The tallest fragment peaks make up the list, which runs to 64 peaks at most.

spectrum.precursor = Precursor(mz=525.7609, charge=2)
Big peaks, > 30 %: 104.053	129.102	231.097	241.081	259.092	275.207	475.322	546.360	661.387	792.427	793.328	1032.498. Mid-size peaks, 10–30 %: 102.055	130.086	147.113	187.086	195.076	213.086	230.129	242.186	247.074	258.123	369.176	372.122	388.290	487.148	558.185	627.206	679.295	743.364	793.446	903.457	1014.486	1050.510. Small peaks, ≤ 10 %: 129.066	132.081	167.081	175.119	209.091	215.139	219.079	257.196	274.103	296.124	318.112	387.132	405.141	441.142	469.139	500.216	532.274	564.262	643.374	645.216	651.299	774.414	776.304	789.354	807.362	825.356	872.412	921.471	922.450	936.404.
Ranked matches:
#1 EEMDASIKK 0.99
Modified residues: none; Chemical formula: C43H75N11O17S; Matched intensity: 67%; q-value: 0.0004; Order taken from the database: none
Fragment matches: a1+ at 102.055, imm. M at 104.053, y1-H2O+ at 129.102, y1-NH3+ at 130.086, y1+ at 147.113, internal MD-CO at 219.079, a2+ at 231.097, b2-H2O+ at 241.081, internal IK at 242.186, internal MD at 247.074, y2-H2O+ at 257.196, b2+ at 259.092, internal DAS at 274.103, y2+ at 275.207, internal MDA at 318.112, b3-H2O+ at 372.122, y3+ at 388.290, internal MDAS at 405.141, y4+ at 475.322, b4-H2O+ at 487.148, y5+ at 546.360, b5-H2O+ at 558.185, y6-H2O+ at 643.374, b6-H2O+ at 645.216, y6+ at 661.387, y7-H2O+ at 774.414, b7+ at 776.304, y7+ at 792.427, y8-H2O+ at 903.457, y8+ at 921.471, parent+ at 1050.510

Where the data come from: Enzymatic digestion was performed using trypsin. The mass spectrometer was Orbitrap Fusion Lumos.